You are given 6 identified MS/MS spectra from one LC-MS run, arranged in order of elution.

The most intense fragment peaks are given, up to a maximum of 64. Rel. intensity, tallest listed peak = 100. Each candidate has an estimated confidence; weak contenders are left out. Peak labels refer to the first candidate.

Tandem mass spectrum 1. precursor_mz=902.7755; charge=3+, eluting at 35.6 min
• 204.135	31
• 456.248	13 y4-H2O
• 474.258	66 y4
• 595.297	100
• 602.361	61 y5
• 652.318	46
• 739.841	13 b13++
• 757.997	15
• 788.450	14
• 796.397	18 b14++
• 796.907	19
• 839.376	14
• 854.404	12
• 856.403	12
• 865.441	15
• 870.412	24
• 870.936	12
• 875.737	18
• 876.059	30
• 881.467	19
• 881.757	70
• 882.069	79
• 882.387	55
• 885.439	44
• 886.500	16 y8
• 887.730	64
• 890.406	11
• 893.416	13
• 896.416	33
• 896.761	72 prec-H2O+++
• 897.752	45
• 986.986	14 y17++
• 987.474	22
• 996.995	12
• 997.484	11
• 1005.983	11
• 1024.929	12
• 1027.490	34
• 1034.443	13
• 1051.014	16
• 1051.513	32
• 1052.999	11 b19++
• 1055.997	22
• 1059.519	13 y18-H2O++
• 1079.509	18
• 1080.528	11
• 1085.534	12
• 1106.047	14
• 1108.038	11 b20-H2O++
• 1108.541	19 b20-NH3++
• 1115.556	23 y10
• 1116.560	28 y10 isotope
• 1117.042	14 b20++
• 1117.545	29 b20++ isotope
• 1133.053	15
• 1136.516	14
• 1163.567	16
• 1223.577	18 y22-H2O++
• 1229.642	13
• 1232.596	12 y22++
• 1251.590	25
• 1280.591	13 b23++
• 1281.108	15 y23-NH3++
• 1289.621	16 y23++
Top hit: KNGGTLYYM[Oxidation]APEHLNDVNAKPTEK
Conf.: fairly high
Alternatives: n/a
Modifications: oxidation on M9
Error: -2.7 ppm
Backbone bonds with an ion: 9 of 23
From protein: Receptor-interacting serine/threonine-protein kinase 1 (RIPK1, Q13546)
Residues whose order the peaks leave open: G3-Y7, Y8-H13, N15-D16, V17-A19, P21-E23

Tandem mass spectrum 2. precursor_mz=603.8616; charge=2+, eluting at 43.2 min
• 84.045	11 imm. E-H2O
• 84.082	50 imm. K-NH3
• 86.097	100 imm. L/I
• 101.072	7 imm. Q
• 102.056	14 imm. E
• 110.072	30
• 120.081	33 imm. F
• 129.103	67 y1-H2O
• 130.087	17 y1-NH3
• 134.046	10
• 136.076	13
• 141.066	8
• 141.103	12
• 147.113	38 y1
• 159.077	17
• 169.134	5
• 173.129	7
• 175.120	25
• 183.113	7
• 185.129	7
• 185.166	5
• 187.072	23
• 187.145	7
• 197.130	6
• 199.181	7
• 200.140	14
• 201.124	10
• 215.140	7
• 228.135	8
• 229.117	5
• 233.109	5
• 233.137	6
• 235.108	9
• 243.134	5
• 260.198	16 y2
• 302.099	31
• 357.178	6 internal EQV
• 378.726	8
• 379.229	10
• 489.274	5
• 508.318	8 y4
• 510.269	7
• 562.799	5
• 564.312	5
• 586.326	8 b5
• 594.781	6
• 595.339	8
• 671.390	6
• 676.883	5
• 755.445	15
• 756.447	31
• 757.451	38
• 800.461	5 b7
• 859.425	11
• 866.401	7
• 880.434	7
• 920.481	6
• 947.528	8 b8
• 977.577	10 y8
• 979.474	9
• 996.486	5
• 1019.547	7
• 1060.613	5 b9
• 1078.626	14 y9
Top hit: KTEQVITFLK
Conf.: high
Alternatives: n/a
Modifications: none
Error: +5.5 ppm
Backbone bonds with an ion: 7 of 9
From protein: Serine/threonine-protein phosphatase 6 regulatory subunit 2 (PPP6R2, O75170)
Residues whose order the peaks leave open: E3-V5

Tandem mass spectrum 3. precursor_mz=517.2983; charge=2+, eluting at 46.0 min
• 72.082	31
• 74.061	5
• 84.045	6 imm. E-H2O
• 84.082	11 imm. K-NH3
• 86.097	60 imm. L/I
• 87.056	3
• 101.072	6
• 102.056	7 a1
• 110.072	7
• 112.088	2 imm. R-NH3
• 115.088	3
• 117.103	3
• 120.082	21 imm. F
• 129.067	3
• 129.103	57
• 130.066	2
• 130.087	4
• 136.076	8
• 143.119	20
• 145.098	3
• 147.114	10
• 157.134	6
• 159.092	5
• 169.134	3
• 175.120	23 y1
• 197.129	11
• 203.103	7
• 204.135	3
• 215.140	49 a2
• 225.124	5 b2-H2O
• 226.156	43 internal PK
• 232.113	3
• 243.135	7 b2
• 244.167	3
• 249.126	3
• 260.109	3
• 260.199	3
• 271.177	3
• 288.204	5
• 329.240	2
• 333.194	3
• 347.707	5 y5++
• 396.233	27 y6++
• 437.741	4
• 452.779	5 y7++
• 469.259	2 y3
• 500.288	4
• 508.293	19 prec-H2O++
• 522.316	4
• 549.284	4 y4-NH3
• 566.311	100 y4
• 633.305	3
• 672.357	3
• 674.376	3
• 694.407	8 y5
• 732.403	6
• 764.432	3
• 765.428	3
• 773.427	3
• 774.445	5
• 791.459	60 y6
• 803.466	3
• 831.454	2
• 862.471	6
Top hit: ELPKPFFR
Conf.: high
Alternatives: n/a
Modifications: none
Error: +6.2 ppm
Backbone bonds with an ion: 6 of 7
From protein: Protein scribble homolog (SCRIB, Q14160)
Residues whose order the peaks leave open: none

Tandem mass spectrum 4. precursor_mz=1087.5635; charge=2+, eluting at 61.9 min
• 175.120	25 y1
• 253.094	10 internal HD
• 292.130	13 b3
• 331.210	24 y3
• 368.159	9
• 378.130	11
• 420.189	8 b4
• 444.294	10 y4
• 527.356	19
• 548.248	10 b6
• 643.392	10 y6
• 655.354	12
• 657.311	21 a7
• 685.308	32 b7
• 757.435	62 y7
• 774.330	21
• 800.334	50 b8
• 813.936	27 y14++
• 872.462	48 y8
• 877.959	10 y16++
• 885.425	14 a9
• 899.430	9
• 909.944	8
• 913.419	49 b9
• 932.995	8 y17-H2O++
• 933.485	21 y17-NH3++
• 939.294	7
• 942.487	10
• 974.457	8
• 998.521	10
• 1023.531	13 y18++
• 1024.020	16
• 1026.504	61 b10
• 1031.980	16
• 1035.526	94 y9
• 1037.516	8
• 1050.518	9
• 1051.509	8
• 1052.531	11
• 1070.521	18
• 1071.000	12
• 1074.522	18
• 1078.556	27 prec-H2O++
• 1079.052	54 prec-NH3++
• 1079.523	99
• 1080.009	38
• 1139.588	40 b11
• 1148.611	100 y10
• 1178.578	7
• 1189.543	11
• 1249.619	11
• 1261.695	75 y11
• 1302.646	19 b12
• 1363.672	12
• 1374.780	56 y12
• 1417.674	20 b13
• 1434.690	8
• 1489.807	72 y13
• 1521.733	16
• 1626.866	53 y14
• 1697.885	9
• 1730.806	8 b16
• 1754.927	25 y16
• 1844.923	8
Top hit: AGYQGAHDLLLYDNAQIGVR
Conf.: high
Alternatives: n/a
Modifications: none
Error: +9.6 ppm
Backbone bonds with an ion: 15 of 19
From protein: E3 ubiquitin-protein ligase MIB2 (MIB2, Q96AX9)
Residues whose order the peaks leave open: A1-G2, G5-A6, A15-Q16, G18-V19

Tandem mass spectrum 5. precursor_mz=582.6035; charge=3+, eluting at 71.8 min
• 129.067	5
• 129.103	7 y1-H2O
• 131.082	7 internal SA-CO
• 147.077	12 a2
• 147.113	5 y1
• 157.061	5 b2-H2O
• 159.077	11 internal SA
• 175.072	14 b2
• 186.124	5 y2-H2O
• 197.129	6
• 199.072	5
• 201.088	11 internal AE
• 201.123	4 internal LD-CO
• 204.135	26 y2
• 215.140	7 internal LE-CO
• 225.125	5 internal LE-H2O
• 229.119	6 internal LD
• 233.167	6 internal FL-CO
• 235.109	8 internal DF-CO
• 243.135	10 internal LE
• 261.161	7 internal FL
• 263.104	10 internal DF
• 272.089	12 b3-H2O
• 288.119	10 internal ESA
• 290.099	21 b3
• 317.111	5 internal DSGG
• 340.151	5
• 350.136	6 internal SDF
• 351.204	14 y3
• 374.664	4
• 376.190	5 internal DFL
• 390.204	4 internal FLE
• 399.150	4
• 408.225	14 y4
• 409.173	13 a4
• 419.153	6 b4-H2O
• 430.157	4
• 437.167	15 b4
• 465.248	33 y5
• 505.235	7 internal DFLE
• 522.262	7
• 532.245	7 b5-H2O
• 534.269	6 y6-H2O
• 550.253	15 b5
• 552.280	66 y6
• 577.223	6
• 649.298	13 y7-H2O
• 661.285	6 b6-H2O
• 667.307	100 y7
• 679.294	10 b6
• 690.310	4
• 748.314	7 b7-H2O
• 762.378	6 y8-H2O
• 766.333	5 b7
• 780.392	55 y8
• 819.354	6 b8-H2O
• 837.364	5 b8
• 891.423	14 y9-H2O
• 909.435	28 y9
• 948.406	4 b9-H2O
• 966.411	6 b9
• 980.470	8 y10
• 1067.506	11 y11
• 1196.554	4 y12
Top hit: SSDFLESAELDSGGFGK
Conf.: high
Alternatives: n/a
Modifications: none
Error: +5.4 ppm
Backbone bonds with an ion: 15 of 16
From protein: Receptor-interacting serine/threonine-protein kinase 1 (RIPK1, Q13546)
Residues whose order the peaks leave open: none

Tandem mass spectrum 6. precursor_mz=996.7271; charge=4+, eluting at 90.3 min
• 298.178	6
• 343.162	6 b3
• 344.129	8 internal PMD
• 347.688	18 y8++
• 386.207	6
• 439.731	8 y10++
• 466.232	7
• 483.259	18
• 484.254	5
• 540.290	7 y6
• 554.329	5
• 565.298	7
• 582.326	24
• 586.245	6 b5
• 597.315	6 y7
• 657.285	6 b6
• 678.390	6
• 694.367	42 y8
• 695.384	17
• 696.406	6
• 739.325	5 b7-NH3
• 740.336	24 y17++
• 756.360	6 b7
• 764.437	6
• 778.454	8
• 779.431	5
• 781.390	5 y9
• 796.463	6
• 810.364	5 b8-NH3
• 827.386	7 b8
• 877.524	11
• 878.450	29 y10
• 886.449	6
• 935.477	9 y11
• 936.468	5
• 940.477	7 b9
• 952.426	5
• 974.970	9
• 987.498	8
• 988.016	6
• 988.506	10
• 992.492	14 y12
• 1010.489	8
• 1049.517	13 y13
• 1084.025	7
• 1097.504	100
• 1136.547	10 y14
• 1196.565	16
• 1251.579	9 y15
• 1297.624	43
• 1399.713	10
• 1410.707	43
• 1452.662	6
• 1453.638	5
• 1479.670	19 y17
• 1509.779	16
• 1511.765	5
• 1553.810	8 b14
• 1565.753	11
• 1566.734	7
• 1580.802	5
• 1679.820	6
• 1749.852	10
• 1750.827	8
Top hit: NDINEAVALLTNERPGLDYGGYEPMDSGGGPSPGPGGGPR
Conf.: fairly high
Alternatives: n/a
Modifications: none
Error: +10.1 ppm
Backbone bonds with an ion: 18 of 39
From protein: Ubiquitin carboxyl-terminal hydrolase 24 (USP24, Q9UPU5)
Residues whose order the peaks leave open: N1-I3, N4-E5, L10-R14, P15-E23, P24-M25, P35-R40

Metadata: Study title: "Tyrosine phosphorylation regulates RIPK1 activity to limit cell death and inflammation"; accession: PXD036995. The sample analysed here came from Homo sapiens. The sample: strain: HEK293T; material: cells; genotype: overexpression of Flag-tagged human RIPK1; treatment: anti-Flag pull-down of Flag-RIPK1; extract: anti-Flag immunoprecipitate, in-gel tryptic digest. Cleavage enzyme: trypsin. Peptides were fragmented with HCD and the spectra were recorded on Orbitrap Fusion.